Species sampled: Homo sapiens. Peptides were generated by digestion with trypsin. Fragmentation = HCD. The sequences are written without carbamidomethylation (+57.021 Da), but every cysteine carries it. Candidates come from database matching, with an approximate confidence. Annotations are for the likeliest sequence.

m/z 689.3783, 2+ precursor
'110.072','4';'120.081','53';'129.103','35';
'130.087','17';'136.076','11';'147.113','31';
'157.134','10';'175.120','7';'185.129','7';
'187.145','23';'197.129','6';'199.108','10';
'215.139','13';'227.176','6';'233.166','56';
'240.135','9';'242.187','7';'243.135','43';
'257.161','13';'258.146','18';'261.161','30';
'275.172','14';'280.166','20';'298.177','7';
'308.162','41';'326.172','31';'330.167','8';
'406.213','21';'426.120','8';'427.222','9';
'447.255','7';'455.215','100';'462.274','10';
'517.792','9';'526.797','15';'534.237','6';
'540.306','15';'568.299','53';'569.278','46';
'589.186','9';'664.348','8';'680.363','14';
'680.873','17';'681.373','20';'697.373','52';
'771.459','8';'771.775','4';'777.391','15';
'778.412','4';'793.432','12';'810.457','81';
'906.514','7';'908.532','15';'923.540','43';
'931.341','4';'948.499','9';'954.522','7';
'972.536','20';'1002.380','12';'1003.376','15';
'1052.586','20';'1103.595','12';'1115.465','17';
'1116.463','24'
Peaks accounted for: 147.113 y1 +K, 275.172 y2 +Q, 406.213 y3 +M, 569.278 y4 +Y, 697.373 y5 +K, 810.457 y6 +L, 923.540 y7 +I, 462.274 y7 2+, 1052.586 y8 +E, 526.797 y8 2+, 326.172 b3 +(pyro)-QTL, 455.215 b4 +E, 568.299 b5 +I, 972.536 b8 +LKY, 129.103 y1-H2O, 130.087 y1-NH3, 257.161 y2-H2O, 258.146 y2-NH3, 793.432 y6-NH3, 906.514 y7-NH3, 517.792 y8-H2O 2+, 308.162 b3-H2O, 298.177 a3, 427.222 a4, 540.306 a5, 187.145 internal-TL-CO, 197.129 internal-TL-H2O, 215.139 internal-TL, 227.176 internal-IL, 242.187 internal-LK, 243.135 internal-LE, 136.076 immonium Y
Candidates, best first:
  (pyro)-QTLEILKYMQK, probability 0.99
Modifications: cyclisation to pyroglutamate on the N-terminus | Molecular formula: C63H104N14O18S | Share of listed intensity explained: 65% | From protein: Prefoldin subunit 3 (VBP1, P61758) | Organism: Homo sapiens